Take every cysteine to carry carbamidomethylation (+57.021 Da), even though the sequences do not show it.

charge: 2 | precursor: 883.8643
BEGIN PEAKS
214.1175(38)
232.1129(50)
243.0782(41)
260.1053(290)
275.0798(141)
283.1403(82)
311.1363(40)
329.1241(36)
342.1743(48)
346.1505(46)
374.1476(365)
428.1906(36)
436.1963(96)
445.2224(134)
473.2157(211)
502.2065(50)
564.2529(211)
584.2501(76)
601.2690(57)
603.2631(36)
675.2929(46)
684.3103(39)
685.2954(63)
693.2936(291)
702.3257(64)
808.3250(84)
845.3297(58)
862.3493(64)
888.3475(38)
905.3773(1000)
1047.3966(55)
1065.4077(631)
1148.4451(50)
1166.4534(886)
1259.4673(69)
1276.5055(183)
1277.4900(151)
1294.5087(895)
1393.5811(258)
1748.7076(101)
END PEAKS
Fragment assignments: y3 at 436.1963 | y5 at 564.2529 | y6 at 693.2936 | y7 at 808.3250 | y8 at 905.3773 | y9 at 1065.4077 | y10 at 1166.4534 | y11 at 1294.5087 | y12 at 1393.5811 | b2 at 260.1053 | b3 at 374.1476 | b4 at 473.2157 | b5 at 601.2690 | b6 at 702.3257 | b7 at 862.3493 | y6-H2O at 675.2929 | y8-NH3 at 888.3475 | y9-H2O at 1047.3966 | y10-H2O at 1148.4451 | y11-H2O at 1276.5055 | y11-NH3 at 1277.4900 | b5-NH3 at 584.2501 | b6-H2O at 684.3103 | b6-NH3 at 685.2954 | b7-NH3 at 845.3297 | a2 at 232.1129 | a3 at 346.1505 | a4 at 445.2224 | internal NV at 214.1175 | internal CN at 275.0798 | internal NVQ at 342.1743 | internal CNVQ at 502.2065
Peptide: VCNVQTCPDEGATCR
Est. probability: 0.99
Other possibilities: none found
Modifications: only the fixed ones; Chemical formula: C67H111N23O27S3; Calculated monoisotopic mass: 1765.7182 Da; Cleavages seen: 10 of 14; Residues whose order the peaks leave open: V1-C2, G11-A12, T13-R15

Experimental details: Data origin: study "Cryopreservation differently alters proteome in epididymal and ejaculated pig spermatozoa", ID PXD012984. Sample from Sus scrofa domesticus. Conditions of this sample: material: spermatozoa. Digestion enzyme: trypsin. The instrument used was TripleTOF 5600.